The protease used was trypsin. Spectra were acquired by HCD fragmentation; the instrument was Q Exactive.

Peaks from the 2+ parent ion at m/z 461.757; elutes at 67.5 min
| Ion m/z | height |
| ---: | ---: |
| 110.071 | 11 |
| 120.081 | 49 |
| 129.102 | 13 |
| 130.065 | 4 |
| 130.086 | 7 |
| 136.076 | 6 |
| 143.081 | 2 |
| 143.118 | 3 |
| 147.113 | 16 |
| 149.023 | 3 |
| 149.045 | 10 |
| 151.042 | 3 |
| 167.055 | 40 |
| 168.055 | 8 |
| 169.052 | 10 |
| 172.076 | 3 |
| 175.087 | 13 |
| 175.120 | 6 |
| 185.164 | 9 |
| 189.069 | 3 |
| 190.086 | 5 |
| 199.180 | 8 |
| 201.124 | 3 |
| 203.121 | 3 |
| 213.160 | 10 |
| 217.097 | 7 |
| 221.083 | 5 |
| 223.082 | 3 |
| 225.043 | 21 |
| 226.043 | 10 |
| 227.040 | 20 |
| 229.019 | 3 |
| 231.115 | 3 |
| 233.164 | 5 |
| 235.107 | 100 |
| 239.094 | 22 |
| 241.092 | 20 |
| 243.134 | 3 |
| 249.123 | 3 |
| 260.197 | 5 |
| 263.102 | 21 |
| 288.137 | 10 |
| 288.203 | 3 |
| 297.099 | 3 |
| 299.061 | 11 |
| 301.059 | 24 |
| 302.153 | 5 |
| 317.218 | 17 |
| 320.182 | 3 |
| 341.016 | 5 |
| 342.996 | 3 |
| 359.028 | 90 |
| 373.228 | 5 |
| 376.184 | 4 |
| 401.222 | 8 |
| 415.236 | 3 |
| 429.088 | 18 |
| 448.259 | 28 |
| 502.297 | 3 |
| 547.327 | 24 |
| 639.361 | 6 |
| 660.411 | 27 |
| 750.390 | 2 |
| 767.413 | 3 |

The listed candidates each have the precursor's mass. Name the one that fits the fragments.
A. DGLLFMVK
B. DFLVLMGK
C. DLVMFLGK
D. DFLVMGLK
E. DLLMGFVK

DFLVMGLK, listed as D. Ion types: b and y; matched: 1 for A, 6 for B, 2 for C, 8 for D and 1 for E.

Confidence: very high, 99%
Interpreted peaks:
235.11  a(2)
120.08  immonium F
448.26  y(4)
660.41  y(6)
547.33  y(5)
263.10  b(2)
317.22  y(3)
147.11  y(1)
129.10  y(1)-H2O
288.14  int(VMG)
401.22  int(LVMG)
130.09  y(1)-NH3
260.20  y(2)
302.15  int(MGL)
376.18  b(3)